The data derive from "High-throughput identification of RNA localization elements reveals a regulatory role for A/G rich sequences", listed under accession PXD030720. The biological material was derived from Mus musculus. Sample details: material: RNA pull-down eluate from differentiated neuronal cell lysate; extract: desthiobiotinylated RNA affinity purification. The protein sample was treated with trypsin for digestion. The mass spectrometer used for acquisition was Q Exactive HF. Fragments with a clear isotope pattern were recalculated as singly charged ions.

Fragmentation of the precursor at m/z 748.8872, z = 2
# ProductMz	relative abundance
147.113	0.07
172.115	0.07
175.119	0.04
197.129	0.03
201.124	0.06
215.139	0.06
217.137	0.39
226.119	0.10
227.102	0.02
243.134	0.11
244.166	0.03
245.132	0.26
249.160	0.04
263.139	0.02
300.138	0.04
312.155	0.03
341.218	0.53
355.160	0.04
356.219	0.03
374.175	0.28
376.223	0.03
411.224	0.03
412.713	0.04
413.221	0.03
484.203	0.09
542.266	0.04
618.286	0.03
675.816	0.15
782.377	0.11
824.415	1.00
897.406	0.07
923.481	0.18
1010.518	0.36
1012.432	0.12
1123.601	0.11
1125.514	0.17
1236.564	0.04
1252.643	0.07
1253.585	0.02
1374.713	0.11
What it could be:
  MLELSVPEQEPPK (prob. 0.99)
Formula: C66H109N15O22S
Monoisotopic mass: 1495.7592 Da
Mass error: +0.4 ppm
Intensity explained: 74%
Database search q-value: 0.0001
Species: Mus musculus
Labelled peaks:
147.11	y(1)
197.13	int VP
201.12	int LS
215.14	int LE-CO
217.14	a(2)
227.10	int PE
243.13	int LE
244.17	y(2)
245.13	b(2)
341.22	y(3)
355.16	int PEQ
356.22	int LEL
374.18	b(3)
412.71	y(7) 2+
484.20	int PEQE
824.42	y(7)
923.48	y(8)
1010.52	y(9)
1123.60	y(10)
1252.64	y(11)